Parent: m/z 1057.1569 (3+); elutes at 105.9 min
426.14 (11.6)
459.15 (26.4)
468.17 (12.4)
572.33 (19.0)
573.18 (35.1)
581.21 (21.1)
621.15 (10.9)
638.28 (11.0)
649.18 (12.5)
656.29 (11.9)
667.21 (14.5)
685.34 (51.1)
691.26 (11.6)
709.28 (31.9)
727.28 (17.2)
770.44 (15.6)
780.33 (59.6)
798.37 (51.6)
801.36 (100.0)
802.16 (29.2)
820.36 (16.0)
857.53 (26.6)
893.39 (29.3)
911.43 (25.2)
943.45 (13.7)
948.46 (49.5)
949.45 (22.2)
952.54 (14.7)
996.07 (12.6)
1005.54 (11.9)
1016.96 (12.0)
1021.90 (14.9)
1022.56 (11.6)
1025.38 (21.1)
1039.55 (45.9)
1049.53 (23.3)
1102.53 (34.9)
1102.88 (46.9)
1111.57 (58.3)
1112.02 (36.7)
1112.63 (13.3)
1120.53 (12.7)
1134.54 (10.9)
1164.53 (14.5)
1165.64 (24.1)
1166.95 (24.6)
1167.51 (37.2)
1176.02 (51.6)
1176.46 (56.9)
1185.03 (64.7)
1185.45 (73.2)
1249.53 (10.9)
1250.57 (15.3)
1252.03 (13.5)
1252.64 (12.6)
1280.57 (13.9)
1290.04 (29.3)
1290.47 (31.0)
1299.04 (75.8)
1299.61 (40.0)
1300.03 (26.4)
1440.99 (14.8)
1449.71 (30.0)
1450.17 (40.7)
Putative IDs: {"ITGDHDDPLGGTTYFTASAEATFPMPGFPR": "90%"}
Mass error: -0.3 ppm | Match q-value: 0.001 | Neutral mass: 3168.449 Da
Assignments: y7 at 801.36; b25(2+) at 1299.04; b23(2+) at 1185.45; b22(2+) at 1111.57; b23-H2O(2+) at 1176.02; y8 at 948.46; y5 at 573.18; b22-H2O(2+) or y10-H2O at 1102.53; y27(2+) or b28(2+) at 1449.71; b25-H2O(2+) at 1290.04; y4-NH3 at 459.15; y9 at 1049.53; y8 13C at 949.45; b20(2+) at 1025.38; b13 at 1280.57; y10 at 1120.53; y18(2+) at 996.07; b8(2+) at 426.14; b6-H2O at 621.15; y11 at 1249.53

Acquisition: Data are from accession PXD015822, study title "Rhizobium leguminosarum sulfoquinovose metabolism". Source organism: Rhizobium cf. leguminosarum. Recorded for this sample: material: whole cell lysate; treatment: sulfoquinovose. Protease for the digest: trypsin. The spectra come from LTQ Orbitrap Elite, and fragmentation was by CID. Fragments were measured at unit resolution, so match them within 0.5 m/z.